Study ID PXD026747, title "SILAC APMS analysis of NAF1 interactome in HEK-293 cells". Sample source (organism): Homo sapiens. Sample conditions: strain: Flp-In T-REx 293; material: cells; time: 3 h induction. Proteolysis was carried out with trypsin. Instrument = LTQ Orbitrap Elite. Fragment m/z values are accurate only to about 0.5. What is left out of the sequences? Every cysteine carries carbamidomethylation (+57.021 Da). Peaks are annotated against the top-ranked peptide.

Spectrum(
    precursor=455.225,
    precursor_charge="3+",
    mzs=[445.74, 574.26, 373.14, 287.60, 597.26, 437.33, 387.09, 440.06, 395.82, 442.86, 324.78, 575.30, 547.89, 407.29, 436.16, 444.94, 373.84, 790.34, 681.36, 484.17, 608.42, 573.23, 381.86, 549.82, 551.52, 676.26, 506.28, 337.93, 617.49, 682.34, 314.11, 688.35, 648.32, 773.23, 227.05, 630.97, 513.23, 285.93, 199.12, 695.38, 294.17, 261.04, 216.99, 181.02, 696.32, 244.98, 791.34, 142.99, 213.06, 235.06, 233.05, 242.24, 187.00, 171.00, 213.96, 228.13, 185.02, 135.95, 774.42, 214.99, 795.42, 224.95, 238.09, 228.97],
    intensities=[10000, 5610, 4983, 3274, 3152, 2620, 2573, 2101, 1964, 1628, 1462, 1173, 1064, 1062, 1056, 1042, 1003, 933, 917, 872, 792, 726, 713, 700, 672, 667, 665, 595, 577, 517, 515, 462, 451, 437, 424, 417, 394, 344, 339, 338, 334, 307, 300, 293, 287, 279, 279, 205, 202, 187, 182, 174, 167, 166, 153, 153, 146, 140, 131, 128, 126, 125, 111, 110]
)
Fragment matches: 314.11 = y2 +YK(+4) | 574.26 = y4 +PY | 287.60 = y4^2 | 688.35 = y5 +N | 551.52 = y8^2 +HYL | 676.26 = b5 | 790.34 = b6 +N | 395.82 = b6^2 | 387.09 = b6-H2O^2 or b6-NH3^2 | 575.30 = y4 isotope | 791.34 = b6 isotope
Leading candidate: FDHYLNPYYK(+4), 0.95
Modified residues: a SILAC label on K10
Molecular formula: C67H82[2H]4N14O17
Calculated monoisotopic mass: 1362.6546 Da
Intensity explained: 28%
From protein: Splicing factor, suppressor of white-apricot homolog (SFSWAP, Q12872)
Species: Homo sapiens
Measured neutral mass: 1362.653 Da
Stretches of unproven order: F1-D2, H3-L5, P7-Y8, Y9-K10